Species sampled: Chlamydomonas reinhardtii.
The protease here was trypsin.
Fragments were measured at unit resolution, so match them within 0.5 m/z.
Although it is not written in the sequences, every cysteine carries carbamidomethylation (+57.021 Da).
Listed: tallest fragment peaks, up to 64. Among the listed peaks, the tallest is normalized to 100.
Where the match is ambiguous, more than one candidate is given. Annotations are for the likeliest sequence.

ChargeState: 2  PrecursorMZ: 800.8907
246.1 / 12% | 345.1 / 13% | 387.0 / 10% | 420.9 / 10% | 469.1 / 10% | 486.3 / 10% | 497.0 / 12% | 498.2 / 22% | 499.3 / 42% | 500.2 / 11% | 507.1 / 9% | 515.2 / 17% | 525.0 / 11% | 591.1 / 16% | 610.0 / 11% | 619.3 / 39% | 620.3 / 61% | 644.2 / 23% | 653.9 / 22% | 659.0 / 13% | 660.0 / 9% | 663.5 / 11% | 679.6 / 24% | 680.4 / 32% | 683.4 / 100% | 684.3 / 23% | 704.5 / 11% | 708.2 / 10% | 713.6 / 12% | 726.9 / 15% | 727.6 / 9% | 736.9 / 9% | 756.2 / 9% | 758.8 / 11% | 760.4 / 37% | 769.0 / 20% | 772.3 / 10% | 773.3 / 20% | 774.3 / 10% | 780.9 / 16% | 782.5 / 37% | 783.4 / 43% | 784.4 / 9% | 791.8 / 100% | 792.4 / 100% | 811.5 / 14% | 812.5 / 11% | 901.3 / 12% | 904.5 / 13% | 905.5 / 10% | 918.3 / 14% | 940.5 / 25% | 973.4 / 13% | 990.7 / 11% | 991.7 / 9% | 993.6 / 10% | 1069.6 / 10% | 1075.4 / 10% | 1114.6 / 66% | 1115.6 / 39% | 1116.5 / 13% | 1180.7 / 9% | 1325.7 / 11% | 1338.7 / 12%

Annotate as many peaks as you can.
246.1 is y(2)+ +AR | 345.1 is y(3)+ +V | 683.4 is y(6)+ +PLQ | 811.5 is y(7)+ +Q | 940.5 is y(8)+ +E | 1069.6 is y(9)+ +E | 1325.7 is y(11)+ +QQ | 663.5 is y(11)++ | 736.9 is y(12)++ +M[Oxidation] | 918.3 is b(7)+ | 387.0 is b(3)-NH3+ | 515.2 is b(4)-NH3+ | 644.2 is b(5)-NH3+ | 772.3 is b(6)-H2O+ | 773.3 is b(6)-NH3+ | 901.3 is b(7)-NH3+ | 1338.7 is b(11)-NH3+ | 791.8 is p-H2O++ | 684.3 is y(6)+ iso1 | 774.3 is b(6)-NH3+ iso1

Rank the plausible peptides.
QM[Oxidation]QQEEQPLQVAR
Posterior probability: 99%